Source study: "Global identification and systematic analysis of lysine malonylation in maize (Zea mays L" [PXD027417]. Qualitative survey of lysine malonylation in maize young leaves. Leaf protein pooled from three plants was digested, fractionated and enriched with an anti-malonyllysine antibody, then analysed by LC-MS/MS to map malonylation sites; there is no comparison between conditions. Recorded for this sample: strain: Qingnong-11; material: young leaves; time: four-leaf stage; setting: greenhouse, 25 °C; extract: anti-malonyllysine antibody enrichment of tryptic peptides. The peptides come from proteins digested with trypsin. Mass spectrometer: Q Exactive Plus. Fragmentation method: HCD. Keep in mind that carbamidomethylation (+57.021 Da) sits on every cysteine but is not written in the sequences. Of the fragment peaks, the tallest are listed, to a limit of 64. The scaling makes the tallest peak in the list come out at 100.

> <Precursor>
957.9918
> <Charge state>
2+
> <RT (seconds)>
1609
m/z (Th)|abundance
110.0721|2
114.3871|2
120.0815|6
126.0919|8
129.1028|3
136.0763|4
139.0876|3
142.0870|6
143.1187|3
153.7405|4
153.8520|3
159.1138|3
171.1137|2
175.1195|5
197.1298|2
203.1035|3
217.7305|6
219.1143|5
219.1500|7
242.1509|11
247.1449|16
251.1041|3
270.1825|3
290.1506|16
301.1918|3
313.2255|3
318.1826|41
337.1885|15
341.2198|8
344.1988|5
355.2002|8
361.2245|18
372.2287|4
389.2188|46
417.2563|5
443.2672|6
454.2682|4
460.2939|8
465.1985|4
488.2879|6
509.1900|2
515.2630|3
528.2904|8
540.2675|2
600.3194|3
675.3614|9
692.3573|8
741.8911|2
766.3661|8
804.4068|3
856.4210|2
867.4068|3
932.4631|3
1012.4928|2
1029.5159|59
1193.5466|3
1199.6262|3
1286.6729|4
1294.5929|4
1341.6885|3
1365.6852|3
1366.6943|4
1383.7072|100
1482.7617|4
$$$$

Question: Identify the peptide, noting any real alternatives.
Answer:
#1 VFAAVPSK(+86.00)PGAEFPNAAR - confident

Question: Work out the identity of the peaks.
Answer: 175.12 is y1, 528.29 is y5, 675.36 is y6, 804.41 is y7, 932.46 is y9, 1029.52 is y10, 515.26 is y10^2+, 247.14 is b2, 318.18 is b3, 389.22 is b4, 488.29 is b5, 1012.49 is y10-NH3, 219.15 is a2, 361.22 is a4, 460.29 is a5, 242.15 is int(AAV), 290.15 is int(FAA), 355.20 is int(AVPS), 120.08 is imm F

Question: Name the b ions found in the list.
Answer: b2, b3, b4 and b5.

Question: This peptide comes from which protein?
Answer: Elongation factor 1-beta (Os07g0662500, A0A8J8XVD7), residues 38 to 55 (other genes whose proteins hold it: 2).